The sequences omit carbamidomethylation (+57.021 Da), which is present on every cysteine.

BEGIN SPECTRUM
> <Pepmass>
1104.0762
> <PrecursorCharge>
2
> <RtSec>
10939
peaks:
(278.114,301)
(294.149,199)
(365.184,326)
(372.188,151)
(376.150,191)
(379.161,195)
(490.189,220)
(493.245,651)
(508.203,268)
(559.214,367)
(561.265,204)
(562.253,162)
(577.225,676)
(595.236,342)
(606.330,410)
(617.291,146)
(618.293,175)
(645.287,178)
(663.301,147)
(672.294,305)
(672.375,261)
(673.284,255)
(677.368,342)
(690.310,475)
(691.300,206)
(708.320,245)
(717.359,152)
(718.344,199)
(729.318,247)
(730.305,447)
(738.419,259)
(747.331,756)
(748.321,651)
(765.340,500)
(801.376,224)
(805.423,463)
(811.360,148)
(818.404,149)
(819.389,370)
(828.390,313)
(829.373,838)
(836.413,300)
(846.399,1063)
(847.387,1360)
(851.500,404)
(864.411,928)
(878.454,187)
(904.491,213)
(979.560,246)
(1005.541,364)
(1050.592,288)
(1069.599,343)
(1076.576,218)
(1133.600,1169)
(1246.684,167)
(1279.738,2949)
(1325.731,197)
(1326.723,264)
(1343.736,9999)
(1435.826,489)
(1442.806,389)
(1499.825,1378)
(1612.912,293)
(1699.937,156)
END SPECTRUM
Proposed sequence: ETYNSLGVPIGATVQAIQAM[Oxidation]K
How sure: 99%
PTMs: oxidation on M20
Theoretical neutral mass: 2206.1304 Da
Error: +3.4 ppm
Backbone bonds with an ion: 16 of 20
Measured neutral mass: 2206.138 Da
Matched peaks: int. YN at 278.114 | y2+ at 294.149 | y3+ at 365.184 | int. NSLG at 372.188 | b3-H2O+ at 376.150 | int. TYN at 379.161 | b4-H2O+ at 490.189 | y4+ at 493.245 | b4+ at 508.203 | b5-H2O+ at 577.225 | b5+ at 595.236 | y5+ at 606.330 | y13++ at 672.375 | y6+ at 677.368 | b6-H2O+ at 690.310 | b6-NH3+ at 691.300 | b6+ at 708.320 | b7-H2O+ at 747.331 | b7-NH3+ at 748.321 | b7+ at 765.340 | y7+ at 805.423 | a8+ at 836.413 | b8-H2O+ at 846.399 | b8-NH3+ at 847.387 | b8+ at 864.411 | y8+ at 904.491 | y9+ at 1005.541 | y11-CH4SO+ at 1069.599 | y10+ at 1076.576 | y11+ at 1133.600 | y12+ at 1246.684 | y13-CH4SO+ at 1279.738 | y13-H2O+ at 1325.731 | y13-NH3+ at 1326.723 | y13+ at 1343.736 | y15-CH4SO+ at 1435.826 | y14+ at 1442.806 | y15+ at 1499.825 | y16+ at 1612.912 | y17+ at 1699.937

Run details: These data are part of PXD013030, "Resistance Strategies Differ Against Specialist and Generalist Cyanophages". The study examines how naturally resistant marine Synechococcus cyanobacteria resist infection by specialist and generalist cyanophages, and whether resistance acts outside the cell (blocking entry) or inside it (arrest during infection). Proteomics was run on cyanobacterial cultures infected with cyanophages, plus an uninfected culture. Sample conditions: organism: Synechococcus; treatment: cyanophage infection. Proteins were digested with trypsin. Instrument and fragmentation method: Q Exactive, HCD.